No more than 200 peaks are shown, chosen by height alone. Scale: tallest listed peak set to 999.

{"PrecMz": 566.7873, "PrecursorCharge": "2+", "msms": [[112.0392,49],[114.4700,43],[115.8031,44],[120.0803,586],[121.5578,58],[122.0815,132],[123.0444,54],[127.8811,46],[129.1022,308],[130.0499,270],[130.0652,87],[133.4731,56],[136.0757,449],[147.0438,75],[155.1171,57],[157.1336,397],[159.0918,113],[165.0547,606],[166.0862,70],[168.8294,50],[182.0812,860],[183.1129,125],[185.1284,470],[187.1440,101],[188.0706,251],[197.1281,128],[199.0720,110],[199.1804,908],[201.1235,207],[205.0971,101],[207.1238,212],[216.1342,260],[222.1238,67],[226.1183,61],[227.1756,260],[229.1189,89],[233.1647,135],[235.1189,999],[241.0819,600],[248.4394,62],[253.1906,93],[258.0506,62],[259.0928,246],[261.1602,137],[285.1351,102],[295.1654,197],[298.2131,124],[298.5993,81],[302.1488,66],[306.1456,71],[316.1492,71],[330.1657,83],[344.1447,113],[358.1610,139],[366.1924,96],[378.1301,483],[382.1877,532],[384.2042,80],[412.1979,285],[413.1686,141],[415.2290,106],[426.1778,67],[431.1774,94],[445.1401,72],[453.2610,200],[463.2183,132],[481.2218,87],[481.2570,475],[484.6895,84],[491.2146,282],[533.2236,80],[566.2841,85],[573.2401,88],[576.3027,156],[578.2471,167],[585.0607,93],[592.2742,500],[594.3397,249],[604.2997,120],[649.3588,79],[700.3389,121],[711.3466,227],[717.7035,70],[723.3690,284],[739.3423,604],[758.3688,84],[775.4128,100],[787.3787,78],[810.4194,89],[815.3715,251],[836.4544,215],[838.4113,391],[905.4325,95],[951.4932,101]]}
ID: (ac)-SEVPHFVLY
Estimated confidence: firm
Molecular formula: C55H77N11O15
Calculated mass: 1131.5601 Da
Error: -0.0 ppm
Share of listed intensity explained: 36%
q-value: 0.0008
From protein: Nucleolar protein 56 (nol-56, Q21276)
Interpreted peaks:
182.0812	y1
295.1654	y2
775.4128	y6
130.0499	b1
259.0928	b2
358.1610	b3
592.2742	b5
739.3423	b6
838.4113	b7
951.4932	b8
241.0819	b2-18
330.1657	a3
711.3466	a6
810.4194	a7
382.1877	internal PHF
384.2042	internal HFV
481.2570	internal VPHF
594.3397	internal PHFVL
120.0803	immonium F
136.0757	immonium Y

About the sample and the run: The sample was sourced from Caenorhabditis elegans. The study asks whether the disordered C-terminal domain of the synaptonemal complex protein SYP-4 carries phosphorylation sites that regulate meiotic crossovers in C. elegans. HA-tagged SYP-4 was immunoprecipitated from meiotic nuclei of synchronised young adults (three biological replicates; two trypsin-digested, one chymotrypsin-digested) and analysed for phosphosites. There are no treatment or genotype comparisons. The proteins underwent chymotrypsin digestion.